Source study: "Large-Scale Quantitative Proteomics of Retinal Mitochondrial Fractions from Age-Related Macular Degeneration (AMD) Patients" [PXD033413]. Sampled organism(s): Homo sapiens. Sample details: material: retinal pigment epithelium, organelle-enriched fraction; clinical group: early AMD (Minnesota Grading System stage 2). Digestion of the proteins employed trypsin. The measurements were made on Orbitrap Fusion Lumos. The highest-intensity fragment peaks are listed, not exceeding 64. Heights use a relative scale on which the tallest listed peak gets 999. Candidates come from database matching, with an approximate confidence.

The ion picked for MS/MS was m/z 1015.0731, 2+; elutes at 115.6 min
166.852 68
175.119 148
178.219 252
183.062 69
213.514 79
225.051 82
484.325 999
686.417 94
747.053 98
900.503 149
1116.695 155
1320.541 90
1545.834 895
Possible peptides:
  ARETVENLPPLPLDPVLR (prob. 60%)
Neutral mass: 2028.132 Da
Fragment ions: {"y4": 484.33, "b14": 1545.83, "y10": 1116.70, "y1": 175.12}